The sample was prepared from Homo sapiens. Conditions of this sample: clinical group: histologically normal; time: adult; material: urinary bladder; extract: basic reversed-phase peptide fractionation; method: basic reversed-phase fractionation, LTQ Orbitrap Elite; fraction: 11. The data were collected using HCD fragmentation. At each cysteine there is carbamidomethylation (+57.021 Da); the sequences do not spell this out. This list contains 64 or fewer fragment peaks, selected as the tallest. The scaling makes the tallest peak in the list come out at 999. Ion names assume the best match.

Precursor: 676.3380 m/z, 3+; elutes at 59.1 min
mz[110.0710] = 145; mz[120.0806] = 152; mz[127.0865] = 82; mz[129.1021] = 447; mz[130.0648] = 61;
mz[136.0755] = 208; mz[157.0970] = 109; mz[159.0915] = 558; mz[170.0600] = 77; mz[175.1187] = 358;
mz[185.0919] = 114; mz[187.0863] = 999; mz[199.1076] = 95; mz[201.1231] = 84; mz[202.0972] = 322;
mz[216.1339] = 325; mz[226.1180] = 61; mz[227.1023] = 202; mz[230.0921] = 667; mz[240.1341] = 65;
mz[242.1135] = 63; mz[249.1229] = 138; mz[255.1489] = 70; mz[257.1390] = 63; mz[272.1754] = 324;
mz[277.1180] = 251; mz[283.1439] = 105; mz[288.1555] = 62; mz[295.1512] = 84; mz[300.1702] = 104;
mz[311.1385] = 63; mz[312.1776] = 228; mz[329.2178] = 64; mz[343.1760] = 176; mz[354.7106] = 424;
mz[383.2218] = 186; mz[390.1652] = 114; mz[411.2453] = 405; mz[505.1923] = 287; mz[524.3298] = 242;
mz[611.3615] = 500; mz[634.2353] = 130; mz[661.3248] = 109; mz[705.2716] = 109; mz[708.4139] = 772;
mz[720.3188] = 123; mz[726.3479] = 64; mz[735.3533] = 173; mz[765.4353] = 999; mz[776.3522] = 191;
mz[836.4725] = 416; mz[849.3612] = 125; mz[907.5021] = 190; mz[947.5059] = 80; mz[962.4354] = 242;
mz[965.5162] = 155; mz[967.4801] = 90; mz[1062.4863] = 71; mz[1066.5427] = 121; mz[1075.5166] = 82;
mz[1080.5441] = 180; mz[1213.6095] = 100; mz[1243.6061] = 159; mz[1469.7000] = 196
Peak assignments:
175.1187,y1
312.1776,y2
411.2453,y3
524.3298,y4
611.3615,y5
708.4139,y6
354.7106,y6++
765.4353,y7
383.2218,y7++
836.4725,y8
965.5162,y9
1080.5441,y10
1243.6061,y11
1469.7000,y13
735.3533,y13++
230.0921,b1
343.1760,b2
1062.4863,b8
295.1512,y2-NH3
947.5059,y9-H2O
726.3479,y13-H2O++
202.0972,a1
157.0970,int PS-CO
185.0919,int PS
199.1076,int PE-CO
201.1231,int IS
216.1339,int SK
226.1180,int AGP
227.1023,int PE
242.1135,int GPS
329.2178,int ISK
390.1652,int PEY
505.1923,int PEYD
634.2353,int PEYDE
705.2716,int PEYDEA
110.0710,imm H
136.0755,imm Y
159.0915,imm W
Top hit: (carb)-WISKPEYDEAGPSIVHR
Est. probability: 99%
Modifications: carbamylation on the N-terminus
Precursor error: +0.7 ppm
Intensity explained: 68%
Protein: Actin, gamma-enteric smooth muscle (ACTG2, P63267)
Protein positions: 357-373
Species: Homo sapiens
Order not fixed by the main ion series: S3-K4, P5-E6